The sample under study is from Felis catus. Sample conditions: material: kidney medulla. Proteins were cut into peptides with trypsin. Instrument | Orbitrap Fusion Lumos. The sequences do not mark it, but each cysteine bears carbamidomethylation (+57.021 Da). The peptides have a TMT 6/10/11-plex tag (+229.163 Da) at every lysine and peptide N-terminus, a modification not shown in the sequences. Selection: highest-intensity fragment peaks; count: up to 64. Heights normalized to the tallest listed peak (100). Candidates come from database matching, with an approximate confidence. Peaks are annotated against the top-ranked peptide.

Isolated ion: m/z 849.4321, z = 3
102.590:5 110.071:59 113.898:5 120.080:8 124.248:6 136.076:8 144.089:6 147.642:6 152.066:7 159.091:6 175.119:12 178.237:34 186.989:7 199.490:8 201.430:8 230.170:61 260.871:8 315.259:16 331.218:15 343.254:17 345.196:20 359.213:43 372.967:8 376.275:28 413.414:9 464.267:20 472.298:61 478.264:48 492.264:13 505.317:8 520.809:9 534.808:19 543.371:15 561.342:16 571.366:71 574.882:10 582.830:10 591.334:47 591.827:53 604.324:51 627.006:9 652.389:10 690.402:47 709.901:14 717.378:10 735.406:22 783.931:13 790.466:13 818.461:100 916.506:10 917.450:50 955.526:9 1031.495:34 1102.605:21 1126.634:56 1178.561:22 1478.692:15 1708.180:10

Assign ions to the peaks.
818.461 (b5+); 230.170 (cleaved tag); 110.071 (imm(H)); 591.827 (b8++); 604.324 (y5+); 917.450 (y8+); 478.264 (b6++); 690.402 (b4+); 591.334 (b3+); 1031.495 (y9+); 1178.561 (y10+); 464.267 (a2+); 345.196 (b1+); 534.808 (b7++); 1478.692 (y12+); 492.264 (b2+); 790.466 (a5+); 175.119 (y1+); 955.526 (b6+); 120.080 (imm(F)); 159.091 (imm(W))

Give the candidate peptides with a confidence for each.
1) DFVVQHLNWFNPTDGVICR [very strong, 99%]

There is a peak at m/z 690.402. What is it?
m/z 690.402 is b4+: the first 4 residues (DFVV), charge 1+.

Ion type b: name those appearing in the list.
b1, b2, b3, b4, b5, b6, b7 and b8.